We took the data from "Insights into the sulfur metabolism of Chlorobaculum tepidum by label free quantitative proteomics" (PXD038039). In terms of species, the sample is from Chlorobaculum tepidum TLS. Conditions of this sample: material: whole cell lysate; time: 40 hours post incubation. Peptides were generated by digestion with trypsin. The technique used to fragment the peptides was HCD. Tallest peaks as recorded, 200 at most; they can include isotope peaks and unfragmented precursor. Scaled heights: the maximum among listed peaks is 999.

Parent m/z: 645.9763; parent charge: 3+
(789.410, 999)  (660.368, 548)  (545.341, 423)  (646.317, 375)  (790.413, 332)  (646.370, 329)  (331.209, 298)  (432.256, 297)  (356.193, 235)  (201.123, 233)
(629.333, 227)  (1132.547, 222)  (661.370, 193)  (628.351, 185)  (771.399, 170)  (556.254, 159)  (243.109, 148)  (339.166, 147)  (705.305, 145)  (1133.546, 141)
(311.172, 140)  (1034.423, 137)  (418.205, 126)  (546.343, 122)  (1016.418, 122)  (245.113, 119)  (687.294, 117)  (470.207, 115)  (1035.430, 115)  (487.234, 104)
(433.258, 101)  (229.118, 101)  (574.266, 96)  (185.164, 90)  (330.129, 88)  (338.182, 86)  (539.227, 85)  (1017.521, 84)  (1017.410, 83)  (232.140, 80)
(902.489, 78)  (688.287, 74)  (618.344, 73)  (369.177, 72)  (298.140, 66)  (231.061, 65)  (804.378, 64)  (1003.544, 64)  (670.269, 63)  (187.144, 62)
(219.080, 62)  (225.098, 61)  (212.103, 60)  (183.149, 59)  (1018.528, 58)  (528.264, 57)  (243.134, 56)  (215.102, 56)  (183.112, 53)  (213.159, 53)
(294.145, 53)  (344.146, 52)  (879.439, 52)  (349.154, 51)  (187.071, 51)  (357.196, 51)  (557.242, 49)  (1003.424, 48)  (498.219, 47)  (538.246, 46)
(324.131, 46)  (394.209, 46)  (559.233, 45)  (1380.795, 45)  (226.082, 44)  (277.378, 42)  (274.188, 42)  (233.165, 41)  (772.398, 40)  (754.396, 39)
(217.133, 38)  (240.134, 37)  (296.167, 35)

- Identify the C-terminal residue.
  R, that is, arginine.

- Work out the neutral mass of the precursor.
  1934.907 Da [(m/z − 1.00728) × 3].

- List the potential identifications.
  QNIMSMVDDIEDLTGVR
Confidence: confident

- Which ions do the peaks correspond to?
  274.188 is y2 | 331.209 is y3 | 432.256 is y4 | 545.341 is y5 | 660.368 is y6 | 789.410 is y7 | 902.489 is y8 | 1017.521 is y9 | 1132.547 is y10 | 243.109 is b2 | 356.193 is b3 | 487.234 is b4 | 574.266 is b5 | 705.305 is b6 | 804.378 is b7 | 1034.423 is b9 | 771.399 is y7-H2O | 225.098 is b2-H2O | 226.082 is b2-NH3 | 338.182 is b3-H2O | 339.166 is b3-NH3 | 470.207 is b4-NH3 | 556.254 is b5-H2O | 557.242 is b5-NH3 | 687.294 is b6-H2O | 1016.418 is b9-H2O | 201.123 is internal DI-CO | 215.102 is internal VD | 219.080 is internal MS | 229.118 is internal DI | 231.061 is internal DD | 243.134 is internal IE | 330.129 is internal VDD | 344.146 is internal DDI | 357.196 is b3 isotope | 433.258 is y4 isotope | 546.343 is y5 isotope | 661.370 is y6 isotope | 772.398 is y7-H2O isotope | 790.413 is y7 isotope | 1018.528 is y9 isotope | 1035.430 is b9 isotope | 1133.546 is y10 isotope

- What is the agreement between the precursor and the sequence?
  The theoretical value, m/z 645.9765, yields a relative error of -0.4 ppm.

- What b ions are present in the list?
  b2, b3, b4, b5, b6, b7 and b9.

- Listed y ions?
  y2, y3, y4, y5, y6, y7, y8, y9 and y10.